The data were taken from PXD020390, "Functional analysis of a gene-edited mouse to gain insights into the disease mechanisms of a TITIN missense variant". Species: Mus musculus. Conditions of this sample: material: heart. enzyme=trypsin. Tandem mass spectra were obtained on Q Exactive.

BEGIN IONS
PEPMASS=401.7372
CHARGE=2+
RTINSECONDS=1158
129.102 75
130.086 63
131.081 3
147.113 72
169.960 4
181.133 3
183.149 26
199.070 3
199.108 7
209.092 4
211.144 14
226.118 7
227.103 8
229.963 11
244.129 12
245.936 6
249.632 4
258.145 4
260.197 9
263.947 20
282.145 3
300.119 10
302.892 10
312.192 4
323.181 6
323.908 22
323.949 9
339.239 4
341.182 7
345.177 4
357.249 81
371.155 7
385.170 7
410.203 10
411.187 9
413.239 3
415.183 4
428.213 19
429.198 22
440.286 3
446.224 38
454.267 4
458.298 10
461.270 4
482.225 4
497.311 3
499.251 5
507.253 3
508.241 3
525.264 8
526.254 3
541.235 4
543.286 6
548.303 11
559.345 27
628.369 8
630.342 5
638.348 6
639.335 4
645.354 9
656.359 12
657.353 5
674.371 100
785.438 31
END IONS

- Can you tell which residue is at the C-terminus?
  Lysine, K.

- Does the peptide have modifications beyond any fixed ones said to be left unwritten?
  Modifications to report: none.

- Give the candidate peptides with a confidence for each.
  {"KDTTPIK": 0.99}

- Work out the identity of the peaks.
  129.102 is y1-H2O; 130.086 is y1-NH3; 147.113 is y1; 183.149 is internal PI-CO; 199.108 is internal TP; 211.144 is internal PI; 226.118 is b2-H2O; 227.103 is b2-NH3; 244.129 is b2; 260.197 is y2; 312.192 is internal TPI; 339.239 is y3-H2O; 345.177 is b3; 357.249 is y3; 413.239 is internal TTPI; 415.183 is internal DTTP; 428.213 is b4-H2O; 429.198 is b4-NH3; 440.286 is y4-H2O; 446.224 is b4; 458.298 is y4; 525.264 is b5-H2O; 526.254 is b5-NH3; 559.345 is y5; 628.369 is a6; 638.348 is b6-H2O; 639.335 is b6-NH3; 656.359 is b6; 674.371 is y6

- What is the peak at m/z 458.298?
  That's y4 at m/z 458.298, in other words the last 4 residues (TPIK), charge 1+.

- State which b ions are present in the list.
  b2, b3, b4 and b6.

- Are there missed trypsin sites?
  Number missed: 1, directly after K1.